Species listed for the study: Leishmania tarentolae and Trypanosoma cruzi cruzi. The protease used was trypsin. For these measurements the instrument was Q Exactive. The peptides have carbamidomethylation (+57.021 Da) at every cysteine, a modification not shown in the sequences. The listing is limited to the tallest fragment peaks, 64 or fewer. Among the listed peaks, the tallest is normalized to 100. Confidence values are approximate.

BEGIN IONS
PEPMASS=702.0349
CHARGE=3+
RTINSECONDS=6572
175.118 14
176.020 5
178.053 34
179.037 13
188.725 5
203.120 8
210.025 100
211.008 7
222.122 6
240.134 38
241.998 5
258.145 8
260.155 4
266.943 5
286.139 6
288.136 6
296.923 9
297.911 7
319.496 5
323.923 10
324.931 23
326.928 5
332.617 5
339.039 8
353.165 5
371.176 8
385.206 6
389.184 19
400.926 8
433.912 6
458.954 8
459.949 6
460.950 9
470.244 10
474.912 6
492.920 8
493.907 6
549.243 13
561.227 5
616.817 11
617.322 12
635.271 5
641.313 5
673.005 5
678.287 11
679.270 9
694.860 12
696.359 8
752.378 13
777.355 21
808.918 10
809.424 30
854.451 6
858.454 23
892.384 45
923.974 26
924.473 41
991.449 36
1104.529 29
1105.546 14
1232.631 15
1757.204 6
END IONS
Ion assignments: 175.118 y(1); 549.243 y(4); 678.287 y(5); 777.355 y(6); 892.384 y(7); 991.449 y(8); 1104.529 y(9); 1232.631 y(10); 616.817 y(10)++; 694.860 y(12)++; 752.378 y(13)++; 808.918 y(14)++; 923.974 y(16)++; 258.145 b(2); 389.184 b(3); 240.134 b(2)-H2O; 371.176 b(3)-H2O; 470.244 b(4)-H2O; 854.451 b(8)-H2O; 696.359 parent-NH3+++; 286.139 int LDG; 385.206 int VLDG; 617.322 y(10)++ isotope; 924.473 y(16)++ isotope
Candidate: EKMVLDGVKLVDVECVDR
Estimated confidence: 0.90
Mods: only the fixed ones | Theoretical neutral mass: 2103.0704 Da | Matched intensity: 49% | Bonds covered: 13 of 17 | Measured neutral mass: 2103.083 Da | Order not shown by the fragments: E1-K2, G7-V8, C15-D17